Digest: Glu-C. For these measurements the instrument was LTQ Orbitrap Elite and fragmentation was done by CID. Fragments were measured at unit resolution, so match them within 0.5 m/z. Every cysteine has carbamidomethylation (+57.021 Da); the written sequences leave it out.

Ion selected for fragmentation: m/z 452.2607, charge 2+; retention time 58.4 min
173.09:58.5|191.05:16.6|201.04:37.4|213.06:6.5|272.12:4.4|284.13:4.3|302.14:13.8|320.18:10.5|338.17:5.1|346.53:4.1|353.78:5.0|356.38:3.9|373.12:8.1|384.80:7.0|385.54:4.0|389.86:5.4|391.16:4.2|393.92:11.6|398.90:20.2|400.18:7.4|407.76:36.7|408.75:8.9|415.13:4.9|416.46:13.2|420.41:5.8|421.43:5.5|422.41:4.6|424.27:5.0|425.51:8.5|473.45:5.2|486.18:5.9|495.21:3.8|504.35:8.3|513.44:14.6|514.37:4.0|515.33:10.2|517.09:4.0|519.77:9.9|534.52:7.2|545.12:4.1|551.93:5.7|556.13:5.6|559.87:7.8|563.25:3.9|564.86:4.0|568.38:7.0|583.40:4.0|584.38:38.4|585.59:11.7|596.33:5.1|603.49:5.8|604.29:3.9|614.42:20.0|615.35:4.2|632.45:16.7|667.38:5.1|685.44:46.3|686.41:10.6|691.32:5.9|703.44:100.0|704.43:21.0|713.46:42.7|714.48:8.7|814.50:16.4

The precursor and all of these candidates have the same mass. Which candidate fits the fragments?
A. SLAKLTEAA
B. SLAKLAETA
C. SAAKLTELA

(B)

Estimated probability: 99%
What each peak is: y2 191.05, y3 320.18, y4 391.16, y5 504.35, y6 632.45, y7 703.44, b2 201.04, b3 272.12, b5 513.44, b6 584.38, b7 713.46, b8 814.50, b8++ 407.76, y3-H2O 302.14, y4-H2O 373.12, y6-H2O 614.42, a2 173.09, a7 or y7-H2O 685.44, b5 isotope 514.37, y7 isotope 704.43, b7 isotope 714.48